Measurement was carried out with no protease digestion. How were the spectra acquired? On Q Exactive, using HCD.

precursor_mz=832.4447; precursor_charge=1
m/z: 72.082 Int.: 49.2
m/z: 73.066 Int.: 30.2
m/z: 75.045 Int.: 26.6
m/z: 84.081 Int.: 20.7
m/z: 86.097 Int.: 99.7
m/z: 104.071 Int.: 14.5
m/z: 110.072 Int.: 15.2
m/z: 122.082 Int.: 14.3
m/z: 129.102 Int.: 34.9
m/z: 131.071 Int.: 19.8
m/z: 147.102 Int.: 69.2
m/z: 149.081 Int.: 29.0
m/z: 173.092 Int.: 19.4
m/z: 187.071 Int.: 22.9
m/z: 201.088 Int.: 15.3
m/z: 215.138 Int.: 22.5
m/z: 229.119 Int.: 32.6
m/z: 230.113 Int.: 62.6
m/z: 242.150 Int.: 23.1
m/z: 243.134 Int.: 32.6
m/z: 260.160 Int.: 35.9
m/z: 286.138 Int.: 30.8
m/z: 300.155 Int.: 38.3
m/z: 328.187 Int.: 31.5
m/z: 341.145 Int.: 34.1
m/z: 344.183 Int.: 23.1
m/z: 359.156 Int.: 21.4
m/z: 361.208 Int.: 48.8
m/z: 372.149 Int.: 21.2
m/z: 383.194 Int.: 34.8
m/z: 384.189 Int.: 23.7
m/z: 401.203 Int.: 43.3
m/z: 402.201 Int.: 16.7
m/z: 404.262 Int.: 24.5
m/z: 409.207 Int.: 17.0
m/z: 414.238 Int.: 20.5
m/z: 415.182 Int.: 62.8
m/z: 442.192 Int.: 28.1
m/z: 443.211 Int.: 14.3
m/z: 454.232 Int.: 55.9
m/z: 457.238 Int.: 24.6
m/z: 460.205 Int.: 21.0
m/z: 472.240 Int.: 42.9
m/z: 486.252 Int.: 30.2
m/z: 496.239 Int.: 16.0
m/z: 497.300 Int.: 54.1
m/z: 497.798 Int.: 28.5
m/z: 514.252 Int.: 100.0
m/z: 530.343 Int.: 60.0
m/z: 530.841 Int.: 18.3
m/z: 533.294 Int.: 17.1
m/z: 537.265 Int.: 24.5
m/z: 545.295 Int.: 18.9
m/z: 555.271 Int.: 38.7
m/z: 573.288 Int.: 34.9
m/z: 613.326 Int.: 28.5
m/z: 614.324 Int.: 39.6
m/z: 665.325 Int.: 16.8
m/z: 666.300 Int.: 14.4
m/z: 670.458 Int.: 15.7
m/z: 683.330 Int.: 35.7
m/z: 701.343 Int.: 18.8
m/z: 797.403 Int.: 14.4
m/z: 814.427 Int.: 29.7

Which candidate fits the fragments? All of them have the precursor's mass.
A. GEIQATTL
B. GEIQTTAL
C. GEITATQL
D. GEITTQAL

It is C, GEITATQL.

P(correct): 0.99
What each peak is:
- 86.097: imm. L/I
- 187.071: b2
- 242.150: y2-H2O
- 260.160: y2
- 300.155: b3
- 344.183: internal-EIT
- 361.208: y3
- 383.194: b4-H2O
- 401.203: b4
- 402.201: internal-TATQ
- 414.238: y4-H2O
- 454.232: b5-H2O
- 472.240: b5
- 533.294: y5
- 545.295: a6
- 555.271: b6-H2O
- 573.288: b6
- 683.330: b7-H2O
- 701.343: b7
- 814.427: p-H2O